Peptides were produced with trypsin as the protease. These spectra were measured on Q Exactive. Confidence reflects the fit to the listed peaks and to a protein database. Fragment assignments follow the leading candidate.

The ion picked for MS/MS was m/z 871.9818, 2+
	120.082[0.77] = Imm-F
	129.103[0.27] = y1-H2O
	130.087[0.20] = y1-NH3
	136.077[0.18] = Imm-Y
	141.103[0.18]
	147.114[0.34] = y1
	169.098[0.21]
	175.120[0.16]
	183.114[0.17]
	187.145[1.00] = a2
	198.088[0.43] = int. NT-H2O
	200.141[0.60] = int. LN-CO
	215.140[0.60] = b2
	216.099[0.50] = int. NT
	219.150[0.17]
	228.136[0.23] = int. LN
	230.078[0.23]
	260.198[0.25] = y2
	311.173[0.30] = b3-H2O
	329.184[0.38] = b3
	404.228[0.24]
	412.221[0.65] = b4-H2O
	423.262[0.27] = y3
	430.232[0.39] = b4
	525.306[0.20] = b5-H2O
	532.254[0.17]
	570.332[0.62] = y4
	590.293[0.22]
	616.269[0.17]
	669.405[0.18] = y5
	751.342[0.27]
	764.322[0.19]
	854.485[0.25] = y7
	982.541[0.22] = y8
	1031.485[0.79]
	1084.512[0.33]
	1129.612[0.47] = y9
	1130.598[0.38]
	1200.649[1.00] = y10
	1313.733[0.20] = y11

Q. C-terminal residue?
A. That is lysine (K).

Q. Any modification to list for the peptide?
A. None to report.

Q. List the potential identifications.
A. TLNTIAFQNAVFYLK
Posterior probability: 0.95

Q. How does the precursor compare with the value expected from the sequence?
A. Theory gives m/z 871.9774; the error is then +5.0 ppm.

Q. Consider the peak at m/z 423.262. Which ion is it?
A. Ion y3 is the peak at m/z 423.262: the last 3 residues (YLK), charge 1+.